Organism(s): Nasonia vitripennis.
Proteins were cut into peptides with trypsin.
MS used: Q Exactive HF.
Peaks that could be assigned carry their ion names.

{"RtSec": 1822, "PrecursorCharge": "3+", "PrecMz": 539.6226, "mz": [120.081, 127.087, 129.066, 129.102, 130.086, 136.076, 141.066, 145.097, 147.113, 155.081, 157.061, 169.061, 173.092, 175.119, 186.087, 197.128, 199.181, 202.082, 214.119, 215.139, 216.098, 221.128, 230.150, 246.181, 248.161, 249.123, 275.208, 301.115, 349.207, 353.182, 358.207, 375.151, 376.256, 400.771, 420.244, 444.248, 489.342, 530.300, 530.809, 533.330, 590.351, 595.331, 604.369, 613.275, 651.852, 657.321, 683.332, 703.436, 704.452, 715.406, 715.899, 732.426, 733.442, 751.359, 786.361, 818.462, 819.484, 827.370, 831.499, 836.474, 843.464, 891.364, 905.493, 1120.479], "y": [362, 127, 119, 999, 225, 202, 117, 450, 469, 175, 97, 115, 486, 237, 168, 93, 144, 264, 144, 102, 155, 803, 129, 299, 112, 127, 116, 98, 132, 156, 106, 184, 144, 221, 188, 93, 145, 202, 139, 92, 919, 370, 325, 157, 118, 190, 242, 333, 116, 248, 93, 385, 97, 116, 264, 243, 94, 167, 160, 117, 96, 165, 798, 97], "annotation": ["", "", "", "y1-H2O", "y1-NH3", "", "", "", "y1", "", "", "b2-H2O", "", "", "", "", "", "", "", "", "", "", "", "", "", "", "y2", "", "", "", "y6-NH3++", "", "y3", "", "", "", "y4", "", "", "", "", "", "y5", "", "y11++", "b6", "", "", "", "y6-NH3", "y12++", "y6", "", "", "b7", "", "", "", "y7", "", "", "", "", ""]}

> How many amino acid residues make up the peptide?
Number of residues: 14.

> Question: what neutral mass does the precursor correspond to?
1615.846 Da; that is (m/z − 1.00728) times 3.

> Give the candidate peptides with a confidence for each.
1) ADKVNEEVQDLTKK - firm, 99%

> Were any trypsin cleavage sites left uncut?
The count is 2, after K3 and K13.

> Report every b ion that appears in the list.
b6 and b7.